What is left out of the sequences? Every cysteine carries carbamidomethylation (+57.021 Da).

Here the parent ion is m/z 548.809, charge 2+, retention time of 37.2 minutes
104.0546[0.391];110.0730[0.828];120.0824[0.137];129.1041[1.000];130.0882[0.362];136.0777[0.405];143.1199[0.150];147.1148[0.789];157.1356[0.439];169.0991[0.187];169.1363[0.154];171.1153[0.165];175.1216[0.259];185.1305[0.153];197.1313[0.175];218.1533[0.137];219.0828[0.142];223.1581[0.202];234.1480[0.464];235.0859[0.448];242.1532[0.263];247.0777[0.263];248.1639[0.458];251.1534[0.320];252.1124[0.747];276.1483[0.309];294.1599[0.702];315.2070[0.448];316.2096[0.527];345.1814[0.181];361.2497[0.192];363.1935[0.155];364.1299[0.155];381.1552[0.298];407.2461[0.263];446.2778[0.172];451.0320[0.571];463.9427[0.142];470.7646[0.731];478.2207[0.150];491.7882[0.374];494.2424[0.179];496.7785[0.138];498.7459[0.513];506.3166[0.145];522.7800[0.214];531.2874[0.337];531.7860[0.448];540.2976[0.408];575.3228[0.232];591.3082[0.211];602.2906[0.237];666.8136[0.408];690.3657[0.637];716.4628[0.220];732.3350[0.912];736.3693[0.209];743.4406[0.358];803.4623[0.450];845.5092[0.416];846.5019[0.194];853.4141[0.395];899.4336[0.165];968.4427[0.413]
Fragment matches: y_1+ +K = 147.11, y_2+ +S = 234.15, y_3+ +E = 363.19, y_4+ +D = 478.22, y_5+ +I = 591.31, y_7+ +LV = 803.46, y_8++ +H = 470.76, b_3+ +GVH = 294.16, b_4+ +L = 407.25, b_5+ +V = 506.32, y_1-NH3+ = 130.09, y_3-H2O+ = 345.18, b_3-H2O+ = 276.15, a_2+ = 129.10, parent-NH3++ = 540.30, immonium H = 110.07
Peptide candidates:
- GVHLVIDESK (high, 99%)
Mods: none
Share of listed intensity explained: 32%
Organism: Carnobacterium maltaromaticum
Measured neutral mass: 1095.603 Da

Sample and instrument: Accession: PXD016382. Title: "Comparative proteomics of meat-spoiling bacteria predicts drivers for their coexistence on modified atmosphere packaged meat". Sample conditions: material: bacterial cells; medium: meat simulation medium; time: exponential growth phase. Proteins were cut into peptides with trypsin. Acquisition: HCD on Q Exactive HF-X.